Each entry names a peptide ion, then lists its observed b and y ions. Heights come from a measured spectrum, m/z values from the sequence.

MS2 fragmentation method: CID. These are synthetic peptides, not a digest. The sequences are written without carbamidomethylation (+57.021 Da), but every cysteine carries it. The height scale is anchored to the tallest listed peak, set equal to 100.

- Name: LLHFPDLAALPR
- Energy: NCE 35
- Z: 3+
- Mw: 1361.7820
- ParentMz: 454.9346
# Product m/z | Height | Annotation
136.589 | 0.3 | y2++
175.119 | 14.6 | y1
182.621 | 0.3 | b3++
193.132 | 3.5 | y3++
227.175 | 17.2 | b2
228.650 | 21.7 | y4++
256.155 | 5.7 | b4++
264.169 | 38.7 | y5++
272.172 | 78.4 | y2
320.711 | 13.0 | y6++
362.195 | 23.5 | b6++
364.234 | 2.2 | b3
378.224 | 1.3 | y7++
385.256 | 100.0 | y3
418.737 | 45.3 | b7++
426.751 | 12.1 | y8++
456.293 | 1.2 | y4
489.774 | 41.5 | b9++
500.285 | 2.5 | y9++
511.303 | 5.1 | b4
527.330 | 66.8 | y5
546.316 | 29.7 | b10++
568.814 | 5.3 | y10++
608.355 | 0.9 | b5
625.356 | 3.0 | y11++
640.414 | 8.0 | y6
723.382 | 31.7 | b6
755.441 | 0.3 | y7
836.466 | 36.0 | b7
852.494 | 0.1 | y8
907.504 | 13.1 | b8
978.541 | 8.5 | b9
1091.625 | 0.1 | b10

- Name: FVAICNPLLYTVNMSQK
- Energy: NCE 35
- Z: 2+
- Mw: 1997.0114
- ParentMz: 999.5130
# Product m/z | Height | Annotation
318.181 | 6.2 | b3
362.203 | 9.8 | y3
431.265 | 3.9 | b4
493.244 | 6.6 | y4
542.279 | 2.2 | y9++
591.296 | 5.6 | b5
607.287 | 26.5 | y5
647.347 | 1.2 | y11++
704.369 | 1.7 | y12++
705.339 | 9.4 | b6
706.355 | 17.1 | y6
784.384 | 7.4 | y13++
802.392 | 3.6 | b7
807.403 | 73.2 | y7
840.926 | 9.9 | y14++
876.445 | 19.2 | y15++
915.476 | 19.9 | b8
925.979 | 5.3 | y16++
970.466 | 100.0 | y8
1028.560 | 20.9 | b9
1083.550 | 28.7 | y9
1191.623 | 24.0 | b10
1196.634 | 8.7 | y10
1292.671 | 8.7 | b11
1293.687 | 82.1 | y11
1391.739 | 5.4 | b12
1407.730 | 37.8 | y12
1505.782 | 3.4 | b13
1567.761 | 51.0 | y13
1636.823 | 7.2 | b14
1680.845 | 3.5 | y14
1723.855 | 0.8 | b15
1751.882 | 2.6 | y15
1850.950 | 1.2 | y16
1851.913 | 1.8 | b16

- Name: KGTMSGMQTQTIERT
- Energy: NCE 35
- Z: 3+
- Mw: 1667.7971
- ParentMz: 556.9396
# Product m/z | Height | Annotation
186.124 | 0.5 | b2
203.108 | 0.3 | y3++
253.126 | 0.6 | b5++
259.650 | 1.8 | y4++
276.167 | 10.2 | y2
281.636 | 0.5 | b6++
287.171 | 0.5 | b3
310.174 | 5.4 | y5++
347.157 | 2.2 | b7++
374.203 | 5.5 | y6++
405.209 | 37.2 | y3
411.186 | 15.1 | b8++
418.212 | 3.5 | b4
424.727 | 11.2 | y7++
461.710 | 22.3 | b9++
488.757 | 4.3 | y8++
505.244 | 7.9 | b5
518.293 | 76.9 | y4
525.739 | 26.3 | b10++
554.277 | 0.1 | y9++
562.265 | 4.5 | b6
576.263 | 30.5 | b11++
619.341 | 45.4 | y5
626.304 | 6.5 | y11++
632.805 | 14.0 | b12++
691.824 | 1.2 | y12++
697.326 | 29.6 | b13++
742.348 | 1.3 | y13++
747.400 | 10.5 | y6
770.858 | 1.3 | y14++
775.377 | 100.0 | b14++
821.364 | 18.5 | b8
848.447 | 6.1 | y7
922.412 | 7.9 | b9
976.506 | 0.5 | y8
1050.471 | 4.5 | b10
1107.546 | 0.1 | y9
1151.518 | 0.8 | b11
1164.568 | 0.1 | y10
1264.602 | 0.1 | b12